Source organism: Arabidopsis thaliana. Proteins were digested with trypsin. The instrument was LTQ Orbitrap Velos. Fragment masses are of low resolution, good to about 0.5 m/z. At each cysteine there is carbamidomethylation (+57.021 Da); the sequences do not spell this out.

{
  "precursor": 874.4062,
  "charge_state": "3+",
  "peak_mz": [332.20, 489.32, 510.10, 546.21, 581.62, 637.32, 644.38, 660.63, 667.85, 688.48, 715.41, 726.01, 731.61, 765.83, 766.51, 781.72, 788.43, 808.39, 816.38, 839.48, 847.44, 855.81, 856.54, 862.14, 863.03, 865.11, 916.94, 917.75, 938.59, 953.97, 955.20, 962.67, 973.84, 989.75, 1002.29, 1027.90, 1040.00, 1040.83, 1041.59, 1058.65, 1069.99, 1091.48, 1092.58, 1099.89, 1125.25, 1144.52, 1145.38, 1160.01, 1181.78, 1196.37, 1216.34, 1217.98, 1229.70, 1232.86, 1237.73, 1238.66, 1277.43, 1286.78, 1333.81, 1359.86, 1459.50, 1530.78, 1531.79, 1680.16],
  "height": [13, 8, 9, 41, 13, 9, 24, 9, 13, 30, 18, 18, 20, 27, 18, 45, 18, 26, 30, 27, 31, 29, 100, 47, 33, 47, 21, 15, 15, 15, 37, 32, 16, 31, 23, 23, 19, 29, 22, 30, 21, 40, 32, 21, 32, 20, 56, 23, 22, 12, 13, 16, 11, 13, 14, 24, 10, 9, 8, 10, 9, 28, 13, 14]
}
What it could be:
1. TAGGPFIATSYDYDAPLDEYGLER	probable, 90%
PTMs: none
Elemental formula: C118H169N27O41
Theoretical neutral mass: 2620.1969 Da
Precursor error: -0.1 ppm
Bonds covered: 9 of 23
Residues the ladder does not order: T1-G3, G4-I7, S10-Y13, P16-D18, Y20-R24
Peaks accounted for: {"637.32": "y5", "766.51": "y6", "1091.48": "y9", "546.21": "y9^2", "1277.43": "y11", "953.97": "y16^2", "989.75": "y17^2", "1196.37": "y21^2", "644.38": "b7", "715.41": "b8", "816.38": "b9", "1459.50": "b14", "1530.78": "b15", "765.83": "b15^2", "1144.52": "y10-18", "862.14": "b17-18^2", "788.43": "a9", "1092.58": "y9 13C", "1531.79": "b15 13C"}